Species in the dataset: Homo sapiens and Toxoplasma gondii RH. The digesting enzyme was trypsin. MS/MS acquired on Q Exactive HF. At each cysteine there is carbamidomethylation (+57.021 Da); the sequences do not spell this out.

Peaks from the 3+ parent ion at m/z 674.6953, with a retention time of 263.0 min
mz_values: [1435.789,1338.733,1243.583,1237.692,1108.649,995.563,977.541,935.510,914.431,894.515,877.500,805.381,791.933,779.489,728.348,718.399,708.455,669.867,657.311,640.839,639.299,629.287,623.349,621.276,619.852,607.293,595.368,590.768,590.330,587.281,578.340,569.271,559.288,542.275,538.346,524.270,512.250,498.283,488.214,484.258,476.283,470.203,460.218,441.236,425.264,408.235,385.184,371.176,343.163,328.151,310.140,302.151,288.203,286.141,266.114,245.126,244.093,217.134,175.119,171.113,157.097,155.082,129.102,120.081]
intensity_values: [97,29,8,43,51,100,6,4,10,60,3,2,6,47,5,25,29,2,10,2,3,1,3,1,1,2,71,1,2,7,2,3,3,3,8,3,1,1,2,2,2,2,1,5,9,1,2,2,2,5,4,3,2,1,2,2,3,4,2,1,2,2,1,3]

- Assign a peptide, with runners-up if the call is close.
  VGEGPFPTELTDAIGLHLR
Conf.: 0.99

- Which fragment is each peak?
  120.081: Imm-F
129.102: a2
155.082: internal GP
157.097: b2
171.113: internal IG
175.119: y1
244.093: internal GEG
286.141: b3
288.203: y2
302.151: internal GPF
310.140: internal PTE-H2O
328.151: internal PTE
343.163: b4
408.235: y3-NH3
425.264: y3
441.236: internal PTEL
498.283: y9++
538.346: y4
559.288: a6
569.271: b6-H2O
578.340: y5-NH3
587.281: b6
595.368: y5
657.311: internal PTELTD
669.867: y12++
708.455: y6
718.399: y13++
779.489: y7
791.933: y14++
894.515: y8
914.431: b9
995.563: y9
1108.649: y10
1237.692: y11
1243.583: b12
1338.733: y12
1435.789: y13